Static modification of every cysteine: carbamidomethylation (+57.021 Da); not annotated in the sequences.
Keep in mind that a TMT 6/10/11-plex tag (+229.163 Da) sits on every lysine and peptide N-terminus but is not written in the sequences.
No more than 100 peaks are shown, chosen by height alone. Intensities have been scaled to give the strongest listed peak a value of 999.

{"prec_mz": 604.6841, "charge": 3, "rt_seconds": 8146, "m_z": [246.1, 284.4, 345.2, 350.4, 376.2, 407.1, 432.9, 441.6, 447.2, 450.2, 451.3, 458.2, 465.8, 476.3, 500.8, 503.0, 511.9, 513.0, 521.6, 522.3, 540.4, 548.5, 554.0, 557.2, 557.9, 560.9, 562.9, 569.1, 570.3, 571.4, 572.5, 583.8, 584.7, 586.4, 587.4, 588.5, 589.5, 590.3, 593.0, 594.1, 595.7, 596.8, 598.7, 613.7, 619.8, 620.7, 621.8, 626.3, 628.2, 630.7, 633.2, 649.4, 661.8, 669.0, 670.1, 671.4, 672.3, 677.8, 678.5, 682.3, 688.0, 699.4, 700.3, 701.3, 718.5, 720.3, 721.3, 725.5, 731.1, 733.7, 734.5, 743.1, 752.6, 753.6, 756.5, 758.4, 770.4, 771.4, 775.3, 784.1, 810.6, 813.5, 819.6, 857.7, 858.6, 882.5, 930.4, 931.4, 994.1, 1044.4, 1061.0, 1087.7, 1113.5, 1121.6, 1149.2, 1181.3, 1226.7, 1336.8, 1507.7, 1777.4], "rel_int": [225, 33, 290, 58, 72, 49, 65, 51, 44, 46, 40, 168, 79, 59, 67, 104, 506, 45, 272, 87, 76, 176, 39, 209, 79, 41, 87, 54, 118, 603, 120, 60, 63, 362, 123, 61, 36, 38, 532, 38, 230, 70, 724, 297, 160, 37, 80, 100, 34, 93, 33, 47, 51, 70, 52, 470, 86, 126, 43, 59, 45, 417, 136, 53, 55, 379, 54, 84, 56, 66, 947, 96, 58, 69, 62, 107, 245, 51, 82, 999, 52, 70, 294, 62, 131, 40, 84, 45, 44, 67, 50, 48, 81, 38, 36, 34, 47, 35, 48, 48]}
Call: ILNTPNCALQIVAR
Match confidence: secure
Modifications: only the fixed ones | Elemental formula: C76[13C]4H139N22[15N]O22S | Intensity explained: 59% | Cleavages seen: 11 of 13 | From protein: Stromal cell-derived factor 1 (CXCL12, P48061) | Residues: 49-62 | Order not fixed by the main ion series: I1-N3
Assignments:
- y2, 246.1
- y3, 345.2
- y6++, 350.4
- y4, 458.2
- y8++, 465.8
- b7++, 521.6
- b8-H2O++, 548.5
- b8++, 557.2
- b3, 570.3
- y10++, 571.4
- y5, 586.4
- y5 iso1, 587.4
- prec-H2O+++, 598.7
- b9++, 613.7
- y11++, 621.8
- b4, 671.4
- b4 iso1, 672.3
- b10++, 677.8
- y6, 699.4
- y6 iso1, 700.3
- b11-H2O++, 725.5
- b11++, 734.5
- y7, 770.4
- y7 iso1, 771.4
- b12++, 784.1
- b13++, 819.6
- b6, 882.5
- y8, 930.4
- y8 iso1, 931.4
- y9, 1044.4
- b8, 1113.5
- b9, 1226.7

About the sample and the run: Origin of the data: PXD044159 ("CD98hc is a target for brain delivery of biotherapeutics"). Sample from Homo sapiens. The protease used was trypsin. The peptide ions were fragmented by CID; the mass spectrometer was Orbitrap Fusion. Fragment masses are of low resolution, good to about 0.5 m/z.